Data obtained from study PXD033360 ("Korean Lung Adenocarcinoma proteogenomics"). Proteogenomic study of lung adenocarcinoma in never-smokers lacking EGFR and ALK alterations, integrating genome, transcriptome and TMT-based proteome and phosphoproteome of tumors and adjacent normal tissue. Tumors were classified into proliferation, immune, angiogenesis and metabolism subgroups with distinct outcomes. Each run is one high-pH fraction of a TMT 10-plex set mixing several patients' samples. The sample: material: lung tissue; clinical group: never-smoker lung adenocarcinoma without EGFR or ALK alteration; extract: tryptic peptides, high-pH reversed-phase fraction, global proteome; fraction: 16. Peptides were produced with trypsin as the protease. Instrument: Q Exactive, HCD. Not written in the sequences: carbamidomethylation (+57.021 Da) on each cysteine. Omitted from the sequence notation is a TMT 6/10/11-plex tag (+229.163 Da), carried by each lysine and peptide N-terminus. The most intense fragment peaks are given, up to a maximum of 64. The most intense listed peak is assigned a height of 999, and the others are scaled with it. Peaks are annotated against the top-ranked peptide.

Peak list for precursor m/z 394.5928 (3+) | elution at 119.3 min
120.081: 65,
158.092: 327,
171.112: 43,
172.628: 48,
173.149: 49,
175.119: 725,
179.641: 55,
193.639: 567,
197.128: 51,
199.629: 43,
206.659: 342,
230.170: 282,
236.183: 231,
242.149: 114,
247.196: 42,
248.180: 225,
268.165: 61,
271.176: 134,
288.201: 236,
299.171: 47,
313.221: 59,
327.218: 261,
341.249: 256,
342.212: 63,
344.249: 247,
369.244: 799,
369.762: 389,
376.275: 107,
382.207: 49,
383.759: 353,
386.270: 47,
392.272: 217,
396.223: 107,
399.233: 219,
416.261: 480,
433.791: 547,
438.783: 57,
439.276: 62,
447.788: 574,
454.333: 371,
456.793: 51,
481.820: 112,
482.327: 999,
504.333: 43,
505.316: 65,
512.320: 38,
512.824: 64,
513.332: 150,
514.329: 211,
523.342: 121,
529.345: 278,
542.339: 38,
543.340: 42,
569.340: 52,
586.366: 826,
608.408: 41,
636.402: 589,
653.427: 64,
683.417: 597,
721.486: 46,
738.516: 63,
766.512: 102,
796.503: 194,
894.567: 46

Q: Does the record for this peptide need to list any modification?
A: No, there is none to report.

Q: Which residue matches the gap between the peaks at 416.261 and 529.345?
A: The step is 113.084; leucine or isoleucine (L/I) has residue mass 113.084 and matches it.

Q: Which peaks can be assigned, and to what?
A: y1-NH3 158.092; GL internal 171.112; y1 175.119; b1²⁺ 193.639; intact tag 230.170; LQ internal 242.149; LPG internal 268.165; y2-NH3 271.176; y2 288.201; GLQ internal 299.171; b4²⁺ 327.218; y6²⁺ 342.212; b5²⁺ 383.759; b1 386.270; PGLQ internal 396.223; y3-NH3 399.233; y3 416.261; b6-H2O²⁺ 438.783; b6-NH3²⁺ 439.276; b6²⁺ 447.788; b2-NH3 482.327; b7²⁺ 504.333; y4-NH3 512.320; y4 529.345; y5-NH3 569.340; y5 586.366; b4-NH3 636.402; b4 653.427; y6 683.417; a5 738.516; b5 766.512; y7 796.503; b6 894.567

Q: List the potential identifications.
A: RLPGLQLR (99%)

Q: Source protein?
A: Galactose-3-O-sulfotransferase 4 (GAL3ST4, Q96RP7), residues 42 to 49.